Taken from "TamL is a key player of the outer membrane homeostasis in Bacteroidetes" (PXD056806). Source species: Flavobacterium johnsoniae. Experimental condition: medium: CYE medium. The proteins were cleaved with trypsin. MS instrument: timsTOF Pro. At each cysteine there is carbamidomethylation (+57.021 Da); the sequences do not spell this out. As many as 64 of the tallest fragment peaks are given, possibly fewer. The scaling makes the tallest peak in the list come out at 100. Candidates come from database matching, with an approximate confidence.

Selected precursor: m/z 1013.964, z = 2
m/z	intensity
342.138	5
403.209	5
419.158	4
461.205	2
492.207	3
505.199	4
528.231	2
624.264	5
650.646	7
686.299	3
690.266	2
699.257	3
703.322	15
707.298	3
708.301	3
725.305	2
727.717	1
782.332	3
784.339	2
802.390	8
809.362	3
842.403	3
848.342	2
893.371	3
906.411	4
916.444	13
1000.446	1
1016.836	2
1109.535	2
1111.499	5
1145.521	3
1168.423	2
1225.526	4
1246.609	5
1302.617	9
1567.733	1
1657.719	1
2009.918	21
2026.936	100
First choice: TNSASYTGTEVNVNWNNR (99%)
Modified residues: none | Chemical formula: C84H127N27O32 | Calculated mass: 2025.9140 Da | Bond coverage: 9 of 17 | Order taken from the database: T1-N2, S3-S5, T9-V11, N14-W15, N16-R18
Labelled peaks: 703.322 = y5, 916.444 = y7, 1302.617 = y11, 802.390 = y6, 1111.499 = b11, 624.264 = b6, 403.209 = y3, 906.411 = y16^2, 1225.526 = b12, 707.298 = b7-H2O, 782.332 = b8, 686.299 = y5-NH3, 461.205 = b5, 725.305 = b7